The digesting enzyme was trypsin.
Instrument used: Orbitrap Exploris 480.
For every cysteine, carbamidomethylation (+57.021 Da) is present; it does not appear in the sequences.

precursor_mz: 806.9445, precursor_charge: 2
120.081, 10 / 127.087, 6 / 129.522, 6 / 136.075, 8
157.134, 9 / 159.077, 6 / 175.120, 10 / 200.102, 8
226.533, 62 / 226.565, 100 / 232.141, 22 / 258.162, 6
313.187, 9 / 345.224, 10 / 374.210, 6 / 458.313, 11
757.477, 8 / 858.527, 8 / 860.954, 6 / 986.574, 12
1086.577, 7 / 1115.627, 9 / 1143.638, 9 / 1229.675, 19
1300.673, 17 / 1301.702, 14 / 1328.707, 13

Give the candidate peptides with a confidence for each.
LAQANEQTWLLIGR
Conf.: firm, 99%

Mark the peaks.
175.120 [y1], 232.141 [y2], 345.224 [y3], 458.313 [y4], 757.477 [y6], 858.527 [y7], 986.574 [y8], 1115.627 [y9], 1229.675 [y10], 313.187 [b3], 157.134 [a2]

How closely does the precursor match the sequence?
The m/z should be 806.9439 in theory, so the error is +0.7 ppm.

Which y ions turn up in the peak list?
y1, y2, y3, y4, y6, y7, y8, y9 and y10.

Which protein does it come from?
TPR-like protein (DAEQUDRAFT_727422, A0A165PYB6, Daedalea quercina), residues 88 to 101; the same sequence is also encoded elsewhere (other genes: 1).